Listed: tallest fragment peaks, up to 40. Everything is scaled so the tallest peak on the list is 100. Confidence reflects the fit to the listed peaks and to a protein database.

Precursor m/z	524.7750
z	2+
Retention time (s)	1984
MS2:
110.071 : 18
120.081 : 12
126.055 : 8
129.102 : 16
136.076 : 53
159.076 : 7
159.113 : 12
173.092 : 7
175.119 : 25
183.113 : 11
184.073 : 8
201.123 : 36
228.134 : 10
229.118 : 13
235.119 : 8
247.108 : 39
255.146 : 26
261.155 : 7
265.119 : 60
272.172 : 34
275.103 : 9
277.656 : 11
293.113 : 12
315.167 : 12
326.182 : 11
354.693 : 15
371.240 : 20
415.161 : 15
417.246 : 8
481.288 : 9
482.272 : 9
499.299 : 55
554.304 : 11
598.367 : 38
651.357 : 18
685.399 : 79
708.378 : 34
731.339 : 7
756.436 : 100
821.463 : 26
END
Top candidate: EYASVQVPR [very strong, 99%]
Chemical formula: C46H73N13O15 | Calculated mass: 1047.5349 Da | Matched intensity: 61% | Cleavages seen: 7 of 8 | From protein: Tyrosine-protein phosphatase non-receptor type substrate 1 (SIRPA, P78324) | Protein positions: 495-503 | Measured neutral mass: 1047.535 Da | Residues whose order the peaks leave open: E1-Y2
What each peak is: immonium Y (136.076), internal AS (159.076), y_1 (175.119), internal VQ (228.134), y_2-NH3 (255.146), a_2 (265.119), y_2 (272.172), b_2-H2O (275.103), b_2 (293.113), internal SVQ (315.167), y_3 (371.240), y_4-H2O (481.288), y_4-NH3 (482.272), y_4 (499.299), y_5 (598.367), y_6 (685.399), y_7 (756.436)
Probably mixed in: EVLGPHLER (2+, m/z 525.29): b_2 (229.118), y_3 (417.246), y_4 (554.304), y_5 (651.357), y_6 (708.378), y_7 (821.463)

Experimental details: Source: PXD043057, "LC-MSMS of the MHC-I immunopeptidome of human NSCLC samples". Species: Homo sapiens. The sample: material: lung tumor tissue; clinical group: non-small cell lung carcinoma; extract: MHC class I immunoprecipitation (W6/32), eluted peptides. Take into account that no protease digestion was applied to these peptides. Acquisition instrument: orbitrap.